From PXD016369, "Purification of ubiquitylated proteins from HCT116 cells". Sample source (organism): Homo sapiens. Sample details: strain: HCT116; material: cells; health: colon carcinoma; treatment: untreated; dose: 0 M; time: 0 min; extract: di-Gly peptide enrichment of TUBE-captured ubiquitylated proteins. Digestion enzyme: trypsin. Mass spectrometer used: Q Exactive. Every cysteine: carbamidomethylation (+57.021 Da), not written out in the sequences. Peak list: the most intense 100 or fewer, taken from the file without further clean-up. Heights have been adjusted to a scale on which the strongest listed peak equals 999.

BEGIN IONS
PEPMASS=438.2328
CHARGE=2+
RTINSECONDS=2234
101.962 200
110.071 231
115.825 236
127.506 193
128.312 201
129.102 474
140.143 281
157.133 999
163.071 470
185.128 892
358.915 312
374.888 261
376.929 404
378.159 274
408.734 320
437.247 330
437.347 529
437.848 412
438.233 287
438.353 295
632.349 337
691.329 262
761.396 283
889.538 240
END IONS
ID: LAAK[+114.0429]QSSG
Est. probability: 0.90
Lower-ranked matches: n/a
Molecular formula: C35H62N12O14
Calculated mass: 874.4508 Da
Precursor mass error: +0.2 ppm
Intensity explained: 36%
Precursor neutral mass: 874.451 Da
Fragment matches: 157.13 [a2], 163.07 [y2], 185.13 [b2], 378.16 [y4], 438.23 [prec^2+], 691.33 [y6]